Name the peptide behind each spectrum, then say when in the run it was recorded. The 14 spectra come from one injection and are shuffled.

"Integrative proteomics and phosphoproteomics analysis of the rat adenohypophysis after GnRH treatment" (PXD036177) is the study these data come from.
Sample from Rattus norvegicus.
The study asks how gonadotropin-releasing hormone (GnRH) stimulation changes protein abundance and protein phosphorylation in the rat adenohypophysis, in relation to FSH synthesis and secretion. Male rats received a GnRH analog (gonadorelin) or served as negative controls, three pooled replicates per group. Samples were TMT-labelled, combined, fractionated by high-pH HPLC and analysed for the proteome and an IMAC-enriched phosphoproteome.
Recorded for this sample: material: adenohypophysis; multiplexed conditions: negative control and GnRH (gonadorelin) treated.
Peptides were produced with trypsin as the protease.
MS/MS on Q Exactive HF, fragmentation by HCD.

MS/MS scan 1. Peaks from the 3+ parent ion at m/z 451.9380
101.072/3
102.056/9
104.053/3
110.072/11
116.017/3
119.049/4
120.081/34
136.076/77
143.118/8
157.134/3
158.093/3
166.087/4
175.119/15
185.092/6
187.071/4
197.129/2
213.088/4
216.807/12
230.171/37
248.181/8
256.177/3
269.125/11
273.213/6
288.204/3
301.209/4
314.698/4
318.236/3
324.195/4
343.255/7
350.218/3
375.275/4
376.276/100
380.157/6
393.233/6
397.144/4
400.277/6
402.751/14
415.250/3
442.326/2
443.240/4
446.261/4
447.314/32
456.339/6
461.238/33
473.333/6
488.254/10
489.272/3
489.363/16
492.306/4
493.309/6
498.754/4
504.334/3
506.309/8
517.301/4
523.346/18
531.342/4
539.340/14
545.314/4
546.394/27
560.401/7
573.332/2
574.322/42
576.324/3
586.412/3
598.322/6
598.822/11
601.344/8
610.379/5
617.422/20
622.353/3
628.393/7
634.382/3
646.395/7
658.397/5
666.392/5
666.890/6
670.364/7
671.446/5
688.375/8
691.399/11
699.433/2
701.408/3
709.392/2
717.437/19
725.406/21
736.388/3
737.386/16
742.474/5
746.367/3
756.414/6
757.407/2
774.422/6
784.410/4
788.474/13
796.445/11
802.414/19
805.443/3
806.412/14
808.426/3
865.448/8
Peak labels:
y1 +K(+229.16): 376.276
y2 +I: 489.363
y4 +AG: 617.422
b1 +(+229.16)-A: 301.209
b2 +C(+57.02): 461.238
b3 +L: 574.322
b4 +Y: 737.386
b5 +A: 808.426
b6 +G: 865.448
a1: 273.213
a4: 709.392
parent-17^3: 446.261
Imm-Y: 136.076
tag ion: 230.171
Possible identities:
1. (+229.16)-AC(+57.02)LYAGIK(+229.16) 0.99
RT: 37.2 min

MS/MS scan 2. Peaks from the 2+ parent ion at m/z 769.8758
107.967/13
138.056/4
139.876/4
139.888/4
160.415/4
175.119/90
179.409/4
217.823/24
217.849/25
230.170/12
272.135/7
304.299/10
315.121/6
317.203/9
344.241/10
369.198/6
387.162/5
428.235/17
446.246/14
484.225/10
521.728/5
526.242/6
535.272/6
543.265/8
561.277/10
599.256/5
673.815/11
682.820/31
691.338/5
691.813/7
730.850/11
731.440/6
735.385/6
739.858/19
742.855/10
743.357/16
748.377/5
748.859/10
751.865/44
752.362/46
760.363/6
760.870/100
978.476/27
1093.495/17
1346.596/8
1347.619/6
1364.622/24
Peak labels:
y1 +R: 175.119
y3 +RD: 446.246
y4 +D: 561.277
b1 +(+229.16)-S: 317.203
b3 +MS: 535.272
b5 +SL: 735.385
b7 +QD: 978.476
b8 +D: 1093.495
b10 +RD: 1364.622
b10^2: 682.820
y2-18: 272.135
y3-18: 428.235
y4-18: 543.265
b10-18: 1346.596
b10-17: 1347.619
b10-18^2: 673.815
parent-18^2: 760.870
DDR internal: 387.162
tag ion: 230.170
Possible identities:
1. (+229.16)-SMSSLQDDRDR 0.98
RT: 15.5 min

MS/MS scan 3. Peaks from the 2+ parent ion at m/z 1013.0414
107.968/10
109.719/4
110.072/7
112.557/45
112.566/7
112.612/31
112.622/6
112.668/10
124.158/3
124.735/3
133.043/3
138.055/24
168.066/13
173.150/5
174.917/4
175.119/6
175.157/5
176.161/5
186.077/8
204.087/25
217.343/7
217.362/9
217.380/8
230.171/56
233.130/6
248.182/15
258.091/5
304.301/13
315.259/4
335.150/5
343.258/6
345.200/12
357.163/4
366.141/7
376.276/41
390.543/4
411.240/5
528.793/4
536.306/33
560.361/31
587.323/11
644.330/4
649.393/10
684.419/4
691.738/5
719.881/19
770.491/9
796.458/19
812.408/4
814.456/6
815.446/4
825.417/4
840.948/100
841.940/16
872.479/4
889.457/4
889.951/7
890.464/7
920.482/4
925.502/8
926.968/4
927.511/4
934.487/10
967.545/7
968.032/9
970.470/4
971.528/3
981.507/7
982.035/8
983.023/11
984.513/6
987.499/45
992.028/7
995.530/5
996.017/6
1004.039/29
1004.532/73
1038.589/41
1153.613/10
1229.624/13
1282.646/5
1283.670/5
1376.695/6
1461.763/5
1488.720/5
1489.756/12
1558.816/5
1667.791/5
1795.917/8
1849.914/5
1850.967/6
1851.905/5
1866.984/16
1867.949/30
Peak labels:
y1 +K(+229.16): 376.276
y2 +C(+57.02): 536.306
y3 +I: 649.393
y4 +F: 796.458
y5 +E: 925.502
y6 +I: 1038.589
y7 +D: 1153.613
y8 +E: 1282.646
y9^2 +R: 719.881
y11^2 +IE: 840.948
b1 +(+229.16)-D: 345.200
b3 +IE: 587.323
b5 +RE: 872.479
b6 +D: 987.499
b8 +IE: 1229.624
b9 +F: 1376.695
b10 +I: 1489.756
b11^2 +C(+57.02): 825.417
b6-17: 970.470
parent-18^2: 1004.039
parent-17^2: 1004.532
Imm-C(cam): 133.043
tag ion: 230.171
Possible identities:
1. (+229.16)-DIEREDIEFIC(+57.02)K(+229.16) 0.99
RT: 42.1 min

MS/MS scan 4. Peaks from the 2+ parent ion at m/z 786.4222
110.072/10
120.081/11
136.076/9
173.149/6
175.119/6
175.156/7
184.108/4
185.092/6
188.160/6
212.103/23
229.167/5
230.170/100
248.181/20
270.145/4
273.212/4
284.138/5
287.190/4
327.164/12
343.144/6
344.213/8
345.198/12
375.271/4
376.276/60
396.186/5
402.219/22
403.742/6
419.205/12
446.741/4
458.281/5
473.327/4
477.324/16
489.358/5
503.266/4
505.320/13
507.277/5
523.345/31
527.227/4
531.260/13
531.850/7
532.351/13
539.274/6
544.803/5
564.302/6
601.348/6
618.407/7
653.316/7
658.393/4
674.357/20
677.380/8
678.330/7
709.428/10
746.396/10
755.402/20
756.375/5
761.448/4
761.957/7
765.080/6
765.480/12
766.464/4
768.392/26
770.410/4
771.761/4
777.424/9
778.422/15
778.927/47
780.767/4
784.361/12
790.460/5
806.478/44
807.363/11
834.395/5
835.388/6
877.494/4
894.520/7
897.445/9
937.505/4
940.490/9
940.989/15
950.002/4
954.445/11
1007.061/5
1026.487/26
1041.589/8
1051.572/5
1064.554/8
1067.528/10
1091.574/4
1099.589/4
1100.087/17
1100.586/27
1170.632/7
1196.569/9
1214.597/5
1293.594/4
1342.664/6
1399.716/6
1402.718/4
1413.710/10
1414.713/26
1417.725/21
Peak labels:
y1 +K(+229.16): 376.276
y2 +E: 505.320
y3 +L: 618.407
y4 +F: 765.480
y5 +E: 894.520
y6 +F: 1041.589
y7 +E: 1170.632
b1 +(+229.16)-G: 287.190
b2 +D: 402.219
b3 +E: 531.260
b4 +F: 678.330
b5 +E: 807.363
b6 +F: 954.445
b7 +L: 1067.528
b8 +E: 1196.569
y5-17: 877.494
a3: 503.266
parent-18^2: 777.424
Imm-F: 120.081
tag ion: 230.170
Possible identities:
1. (+229.16)-GDEFEFLEK(+229.16) 0.99
RT: 46.6 min

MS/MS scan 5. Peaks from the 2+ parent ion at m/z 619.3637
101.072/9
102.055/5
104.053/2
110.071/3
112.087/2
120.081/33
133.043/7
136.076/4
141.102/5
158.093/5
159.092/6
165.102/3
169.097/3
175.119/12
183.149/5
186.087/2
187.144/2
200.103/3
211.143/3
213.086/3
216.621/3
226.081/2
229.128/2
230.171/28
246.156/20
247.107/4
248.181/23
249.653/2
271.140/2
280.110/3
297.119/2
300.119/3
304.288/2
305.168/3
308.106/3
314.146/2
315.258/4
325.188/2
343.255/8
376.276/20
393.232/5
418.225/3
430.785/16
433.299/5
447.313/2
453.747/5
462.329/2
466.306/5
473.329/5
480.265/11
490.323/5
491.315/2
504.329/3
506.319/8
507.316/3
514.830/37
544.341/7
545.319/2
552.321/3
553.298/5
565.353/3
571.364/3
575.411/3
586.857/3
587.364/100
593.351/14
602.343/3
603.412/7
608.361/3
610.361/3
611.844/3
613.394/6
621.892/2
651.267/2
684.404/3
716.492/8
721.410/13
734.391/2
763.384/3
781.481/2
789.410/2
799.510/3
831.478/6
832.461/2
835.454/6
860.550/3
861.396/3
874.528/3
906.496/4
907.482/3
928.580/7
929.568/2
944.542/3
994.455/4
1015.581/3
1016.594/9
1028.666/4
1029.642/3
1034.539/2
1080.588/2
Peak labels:
y1 +R: 175.119
y2 +A: 246.156
b1 +(+229.16)-L: 343.255
b2 +F: 490.323
b3 +I: 603.412
b4 +L: 716.492
y1-17: 158.093
y2-17: 229.128
y6-64: 684.404
y7-64: 831.478
a1: 315.258
a2: 462.329
a3: 575.411
parent-64^2: 587.364
parent-18^2: 610.361
Imm-E: 102.055
Imm-M: 104.053
Imm-R-17: 112.087
Imm-F: 120.081
tag ion: 230.171
Possible identities:
1. (+229.16)-LFILM(+15.99)EAR 0.99
RT: 47.3 min

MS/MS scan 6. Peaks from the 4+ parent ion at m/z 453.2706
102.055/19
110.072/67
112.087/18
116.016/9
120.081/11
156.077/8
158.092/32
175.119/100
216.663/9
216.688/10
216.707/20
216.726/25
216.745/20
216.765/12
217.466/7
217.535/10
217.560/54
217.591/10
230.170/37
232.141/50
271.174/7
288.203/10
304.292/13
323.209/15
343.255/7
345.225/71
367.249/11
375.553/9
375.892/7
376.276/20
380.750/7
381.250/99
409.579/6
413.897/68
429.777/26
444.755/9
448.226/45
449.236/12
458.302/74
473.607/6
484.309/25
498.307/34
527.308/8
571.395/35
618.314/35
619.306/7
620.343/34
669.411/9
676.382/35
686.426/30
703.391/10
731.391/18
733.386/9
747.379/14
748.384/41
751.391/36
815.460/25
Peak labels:
y1 +R: 175.119
y2 +I: 288.203
y3 +G: 345.225
y5 +II: 571.395
y6 +D: 686.426
y7 +E: 815.460
b3^2 +(+229.16)-SSK(+229.16): 381.250
b4^2 +P: 429.777
b5^2 +H: 498.307
b6^3 +E: 375.553
b7^2 +D: 620.343
b7^3: 413.897
y1-17: 158.092
y2-17: 271.174
Imm-E: 102.055
Imm-H: 110.072
Imm-R-17: 112.087
tag ion: 230.170
Possible identities:
1. (+229.16)-SSK(+229.16)PHEDIIGIR 0.99
RT: 24.5 min

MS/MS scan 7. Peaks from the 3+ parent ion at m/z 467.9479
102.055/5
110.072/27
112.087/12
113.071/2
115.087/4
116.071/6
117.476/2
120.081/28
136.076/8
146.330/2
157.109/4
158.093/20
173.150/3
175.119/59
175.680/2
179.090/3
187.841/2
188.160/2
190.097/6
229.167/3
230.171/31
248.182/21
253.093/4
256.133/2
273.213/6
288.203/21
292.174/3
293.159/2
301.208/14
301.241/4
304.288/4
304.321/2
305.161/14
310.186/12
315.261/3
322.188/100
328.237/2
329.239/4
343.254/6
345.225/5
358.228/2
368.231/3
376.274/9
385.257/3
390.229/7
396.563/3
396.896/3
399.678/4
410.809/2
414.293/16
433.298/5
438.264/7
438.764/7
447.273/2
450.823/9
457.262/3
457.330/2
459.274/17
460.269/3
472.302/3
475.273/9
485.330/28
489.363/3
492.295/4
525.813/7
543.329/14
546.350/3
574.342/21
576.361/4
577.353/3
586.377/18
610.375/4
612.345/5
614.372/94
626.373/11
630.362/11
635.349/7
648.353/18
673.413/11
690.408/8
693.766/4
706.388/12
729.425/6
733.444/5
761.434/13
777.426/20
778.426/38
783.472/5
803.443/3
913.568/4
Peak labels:
y1 +R: 175.119
y2 +I: 288.203
y3 +P: 385.257
y5 +GT: 543.329
y6 +S: 630.362
y7 +V: 729.425
b1 +(+229.16)-A: 301.208
b3 +SS: 475.273
b4 +V: 574.342
b5 +V: 673.413
y1-18: 157.109
y1-17: 158.093
y3-17: 368.231
y6-18: 612.345
b3-18: 457.262
a1: 273.213
a3: 447.273
a4: 546.350
Imm-R-17: 112.087
tag ion: 230.171
Possible identities:
1. (+229.16)-ASSVVVSGTPIR 0.99
RT: 29.2 min

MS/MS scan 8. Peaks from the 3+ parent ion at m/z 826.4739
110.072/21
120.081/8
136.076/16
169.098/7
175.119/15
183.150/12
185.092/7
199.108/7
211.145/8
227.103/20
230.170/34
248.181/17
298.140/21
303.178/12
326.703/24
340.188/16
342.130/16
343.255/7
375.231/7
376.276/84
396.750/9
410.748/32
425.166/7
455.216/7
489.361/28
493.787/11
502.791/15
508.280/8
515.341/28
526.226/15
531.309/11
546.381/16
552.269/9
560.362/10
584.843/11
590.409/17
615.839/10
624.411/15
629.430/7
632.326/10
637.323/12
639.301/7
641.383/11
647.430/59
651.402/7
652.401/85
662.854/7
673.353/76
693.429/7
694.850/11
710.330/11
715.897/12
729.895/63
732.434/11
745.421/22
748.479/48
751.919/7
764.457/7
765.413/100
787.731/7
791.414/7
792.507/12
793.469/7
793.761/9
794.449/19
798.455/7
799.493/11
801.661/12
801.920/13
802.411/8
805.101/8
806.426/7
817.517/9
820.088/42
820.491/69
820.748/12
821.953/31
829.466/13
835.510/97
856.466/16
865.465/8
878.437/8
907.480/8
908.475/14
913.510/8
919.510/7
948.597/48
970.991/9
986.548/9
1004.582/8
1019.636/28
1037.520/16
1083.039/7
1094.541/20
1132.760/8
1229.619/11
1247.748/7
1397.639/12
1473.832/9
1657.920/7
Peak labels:
y1 +K(+229.16): 376.276
y2 +I: 489.361
y3 +T: 590.409
y4 +G: 647.430
y5 +T: 748.479
y6 +S: 835.510
y7 +L: 948.597
y8 +A: 1019.636
y10 +DL: 1247.748
y12 +PE: 1473.832
y14 +PS: 1657.920
y14^2: 829.466
y16^2 +PA: 913.510
b1 +(+229.16)-L: 343.255
b3 +TA: 515.341
b4 +H: 652.401
b4^2: 326.703
b5^2 +P: 375.231
b6 +A: 820.491
b6^2: 410.748
b8 +PS: 1004.582
b8^2: 502.791
b10^2 +PE: 615.839
b11^2 +D: 673.353
b12^2 +L: 729.895
b13^2 +A: 765.413
b14^2 +L: 821.953
b15^2 +S: 865.465
b8-18^2: 493.787
b15-18^2: 856.466
PA internal: 169.098
PS internal: 185.092
PE-28 internal: 199.108
PE internal: 227.103
PED internal: 342.130
PEDL internal: 455.216
PSPEDL internal: 639.301
Imm-H: 110.072
tag ion: 230.170
Possible identities:
1. (+229.16)-LTAHPAPSPEDLALSTGTIK(+229.16) 0.99
RT: 44.6 min

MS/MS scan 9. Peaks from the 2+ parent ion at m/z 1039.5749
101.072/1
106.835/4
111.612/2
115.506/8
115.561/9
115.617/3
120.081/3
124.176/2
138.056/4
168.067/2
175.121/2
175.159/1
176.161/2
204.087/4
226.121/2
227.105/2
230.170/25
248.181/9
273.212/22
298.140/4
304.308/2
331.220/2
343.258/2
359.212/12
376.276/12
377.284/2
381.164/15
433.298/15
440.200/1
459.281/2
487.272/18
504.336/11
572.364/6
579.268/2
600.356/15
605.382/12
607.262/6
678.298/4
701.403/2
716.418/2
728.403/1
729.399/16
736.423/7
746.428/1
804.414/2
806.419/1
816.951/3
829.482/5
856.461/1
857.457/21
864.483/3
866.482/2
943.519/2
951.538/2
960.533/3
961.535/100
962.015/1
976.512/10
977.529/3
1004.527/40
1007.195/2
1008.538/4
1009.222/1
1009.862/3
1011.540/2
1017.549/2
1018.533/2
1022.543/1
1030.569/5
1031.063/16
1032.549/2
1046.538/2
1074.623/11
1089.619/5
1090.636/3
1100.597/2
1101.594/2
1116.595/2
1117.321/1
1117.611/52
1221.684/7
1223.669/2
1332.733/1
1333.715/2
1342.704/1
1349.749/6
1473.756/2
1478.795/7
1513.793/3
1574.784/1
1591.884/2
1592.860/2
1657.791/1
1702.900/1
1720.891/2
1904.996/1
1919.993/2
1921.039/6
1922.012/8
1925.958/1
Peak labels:
y1 +K(+229.16): 376.276
y2 +G: 433.298
y3 +A: 504.336
y4 +T: 605.382
y5 +M: 736.423
y6 +Q: 864.483
y7 +P: 961.535
y8 +I: 1074.623
y9 +F: 1221.684
y10 +Q: 1349.749
y11 +E: 1478.795
y12 +I: 1591.884
b1 +(+229.16)-E: 359.212
b2 +Q: 487.272
b3 +I: 600.356
b4 +E: 729.399
b5 +Q: 857.457
b6 +F: 1004.527
b7 +I: 1117.611
b10 +PQM: 1473.756
y7-18: 943.519
a1: 331.220
a2: 459.281
a3: 572.364
a4: 701.403
a7: 1089.619
parent-18^2: 1030.569
parent-17^2: 1031.063
PQ internal: 226.121
Imm-Q: 101.072
Imm-F: 120.081
tag ion: 230.170
Possible identities:
1. (+229.16)-EQIEQFIPQMTAGK(+229.16) 0.99
RT: 47.5 min

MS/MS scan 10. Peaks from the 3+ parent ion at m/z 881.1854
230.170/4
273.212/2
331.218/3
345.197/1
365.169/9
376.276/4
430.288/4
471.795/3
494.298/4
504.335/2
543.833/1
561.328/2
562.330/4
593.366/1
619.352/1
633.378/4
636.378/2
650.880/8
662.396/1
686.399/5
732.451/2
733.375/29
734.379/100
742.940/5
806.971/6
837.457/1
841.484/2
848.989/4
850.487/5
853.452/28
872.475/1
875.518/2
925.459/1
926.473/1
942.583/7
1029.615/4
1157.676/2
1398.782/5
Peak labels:
y1 +K(+229.16): 376.276
y2 +Q: 504.335
y3 +E: 633.378
y4 +V: 732.451
y6 +PL: 942.583
y6^2: 471.795
y7 +S: 1029.615
y8 +Q: 1157.676
b1 +(+229.16)-D: 345.197
b5^2: 494.298
b6^2 +V: 543.833
b7^2 +V: 593.366
b8^2 +D: 650.880
b9^2 +A: 686.399
b10^2 +L: 742.940
b11^2 +Q: 806.971
b12^2 +S: 850.487
y10-18^2: 662.396
b12-18^2: 841.484
parent-17^3: 875.518
tag ion: 230.170
Possible identities:
1. (+229.16)-DGLK(+229.16)DVVDALQSPLVEQK(+229.16) 0.99
RT: 49.3 min

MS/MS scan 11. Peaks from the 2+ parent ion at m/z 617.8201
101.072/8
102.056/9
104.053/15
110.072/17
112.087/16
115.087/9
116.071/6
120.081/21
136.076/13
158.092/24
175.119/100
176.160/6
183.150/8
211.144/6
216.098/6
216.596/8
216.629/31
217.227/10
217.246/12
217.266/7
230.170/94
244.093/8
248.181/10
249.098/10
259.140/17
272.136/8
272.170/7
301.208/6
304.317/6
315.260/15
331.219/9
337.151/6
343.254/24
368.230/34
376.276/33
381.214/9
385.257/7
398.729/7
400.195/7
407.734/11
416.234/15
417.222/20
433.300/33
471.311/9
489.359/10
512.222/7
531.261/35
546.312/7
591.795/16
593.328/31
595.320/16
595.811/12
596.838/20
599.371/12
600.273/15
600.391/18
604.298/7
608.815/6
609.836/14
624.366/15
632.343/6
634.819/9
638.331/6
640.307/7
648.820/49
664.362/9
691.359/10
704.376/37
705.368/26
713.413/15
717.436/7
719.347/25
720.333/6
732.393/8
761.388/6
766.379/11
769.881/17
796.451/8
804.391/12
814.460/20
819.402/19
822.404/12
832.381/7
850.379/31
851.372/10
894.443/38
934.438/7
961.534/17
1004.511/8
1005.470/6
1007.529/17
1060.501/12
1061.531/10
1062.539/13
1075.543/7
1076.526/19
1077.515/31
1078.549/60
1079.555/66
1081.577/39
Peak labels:
y1 +R: 175.119
y3 +PI: 385.257
y6 +STM: 704.376
y7 +D: 819.402
y8 +D: 934.438
b1 +(+229.16)-A: 301.208
b2 +D: 416.234
b3 +D: 531.261
b5 +ST: 719.347
b6 +M: 850.379
y1-17: 158.092
y3-17: 368.230
parent-18^2: 608.815
Imm-M: 104.053
Imm-R-17: 112.087
tag ion: 230.170
Possible identities:
1. (+229.16)-ADDSTMPIR 0.99
RT: 22.5 min

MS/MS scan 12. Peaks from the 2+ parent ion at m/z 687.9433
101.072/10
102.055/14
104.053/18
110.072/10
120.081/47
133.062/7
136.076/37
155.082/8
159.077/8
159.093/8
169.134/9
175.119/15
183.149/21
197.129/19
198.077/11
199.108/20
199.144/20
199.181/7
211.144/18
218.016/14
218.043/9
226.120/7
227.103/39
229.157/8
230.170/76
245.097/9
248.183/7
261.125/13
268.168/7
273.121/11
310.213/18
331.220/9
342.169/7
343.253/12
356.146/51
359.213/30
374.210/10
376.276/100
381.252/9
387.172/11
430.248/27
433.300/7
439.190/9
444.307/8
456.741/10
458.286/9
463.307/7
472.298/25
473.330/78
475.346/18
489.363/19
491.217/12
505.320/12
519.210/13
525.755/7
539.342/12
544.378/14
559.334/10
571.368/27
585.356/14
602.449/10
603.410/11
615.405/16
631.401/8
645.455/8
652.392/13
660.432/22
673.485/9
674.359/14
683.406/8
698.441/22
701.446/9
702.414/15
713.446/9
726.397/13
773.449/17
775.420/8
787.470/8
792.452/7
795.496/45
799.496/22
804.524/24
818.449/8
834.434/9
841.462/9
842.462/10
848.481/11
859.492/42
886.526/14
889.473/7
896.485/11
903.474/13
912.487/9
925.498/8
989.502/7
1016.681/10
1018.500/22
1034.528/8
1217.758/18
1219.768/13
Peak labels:
y1 +K(+229.16): 376.276
y2 +L: 489.363
y3 +L: 602.449
y4 +A: 673.485
y5 +M: 804.524
y7 +LV: 1016.681
b1 +(+229.16)-E: 359.213
b2 +L: 472.298
b3 +V: 571.368
b4 +M: 702.414
b5 +A: 773.449
b6 +L: 886.526
a1: 331.220
a2: 444.307
Imm-E: 102.055
Imm-M: 104.053
tag ion: 230.170
Possible identities:
1. (+229.16)-ELVMALLK(+229.16) 0.99
RT: 51.0 min

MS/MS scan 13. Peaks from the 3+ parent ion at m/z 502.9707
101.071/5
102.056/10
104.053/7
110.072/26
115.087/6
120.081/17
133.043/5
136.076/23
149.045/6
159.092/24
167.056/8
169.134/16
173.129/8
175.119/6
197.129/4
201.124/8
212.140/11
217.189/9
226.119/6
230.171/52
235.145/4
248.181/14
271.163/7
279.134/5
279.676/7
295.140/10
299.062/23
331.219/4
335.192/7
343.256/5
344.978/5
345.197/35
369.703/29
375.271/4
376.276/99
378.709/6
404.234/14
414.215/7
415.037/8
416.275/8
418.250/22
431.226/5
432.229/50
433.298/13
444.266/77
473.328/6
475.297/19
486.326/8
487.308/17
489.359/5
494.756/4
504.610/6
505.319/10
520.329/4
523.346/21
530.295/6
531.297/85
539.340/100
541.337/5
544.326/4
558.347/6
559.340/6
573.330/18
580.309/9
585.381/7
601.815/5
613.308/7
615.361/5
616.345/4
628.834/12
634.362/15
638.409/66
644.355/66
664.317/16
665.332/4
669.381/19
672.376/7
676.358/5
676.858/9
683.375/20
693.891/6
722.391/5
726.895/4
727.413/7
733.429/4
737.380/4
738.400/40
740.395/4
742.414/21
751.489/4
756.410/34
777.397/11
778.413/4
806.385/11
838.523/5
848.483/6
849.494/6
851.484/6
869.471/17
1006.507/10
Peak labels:
y1 +K(+229.16): 376.276
y2 +Y: 539.340
y3 +V: 638.409
y4 +I: 751.489
y5 +S: 838.523
b1 +(+229.16)-D: 345.197
b2 +V: 444.266
b4 +PQ: 669.381
b5 +S: 756.410
b5-18: 738.400
b6-18: 851.484
a2: 416.275
Imm-Q: 101.071
Imm-Y: 136.076
tag ion: 230.171
Possible identities:
1. (+229.16)-DVPQSIVYK(+229.16) 0.99
RT: 37.4 min

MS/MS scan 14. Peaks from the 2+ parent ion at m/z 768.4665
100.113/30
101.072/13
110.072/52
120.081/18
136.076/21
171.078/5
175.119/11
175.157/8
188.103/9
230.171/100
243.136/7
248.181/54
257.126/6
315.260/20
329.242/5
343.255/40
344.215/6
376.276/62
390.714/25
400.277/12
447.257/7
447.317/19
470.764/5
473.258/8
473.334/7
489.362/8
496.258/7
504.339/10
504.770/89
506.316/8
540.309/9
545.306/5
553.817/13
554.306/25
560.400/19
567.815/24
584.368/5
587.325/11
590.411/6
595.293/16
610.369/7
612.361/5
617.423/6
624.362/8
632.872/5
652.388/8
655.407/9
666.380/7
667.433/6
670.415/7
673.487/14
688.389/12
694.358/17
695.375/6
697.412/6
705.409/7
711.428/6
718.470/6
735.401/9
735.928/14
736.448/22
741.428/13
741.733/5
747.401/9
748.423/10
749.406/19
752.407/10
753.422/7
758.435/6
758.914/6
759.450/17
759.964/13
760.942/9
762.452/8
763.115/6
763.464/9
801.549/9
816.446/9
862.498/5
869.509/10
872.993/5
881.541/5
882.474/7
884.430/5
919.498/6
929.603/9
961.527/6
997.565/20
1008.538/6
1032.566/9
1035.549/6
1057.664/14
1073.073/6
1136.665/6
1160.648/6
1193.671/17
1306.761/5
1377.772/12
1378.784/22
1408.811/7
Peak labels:
y1 +K(+229.16): 376.276
y2 +Q: 504.339
y3 +L: 617.423
y4 +T: 718.470
y5 +Y: 881.541
y8 +PSA: 1136.665
y9 +G: 1193.671
b1 +(+229.16)-L: 343.255
b2 +G: 400.277
b4 +PS: 584.368
b5 +A: 655.407
b7 +YT: 919.498
b9 +LQ: 1160.648
a1: 315.260
parent-18^2: 759.450
parent-17^2: 759.964
Imm-Q: 101.072
Imm-Y: 136.076
tag ion: 230.171
Possible identities:
1. (+229.16)-LGPSAYTLQK(+229.16) 0.99
Likely also present: (+229.16)-LQQAAQQHIQQQLLAK(+229.16) (3+, m/z 768.79): y2 447.317, y3 560.400, b4 670.415, y4 673.487, y5 801.549, b6 869.509, y6 929.603, b7 997.565, y7 1057.664
RT: 39.2 min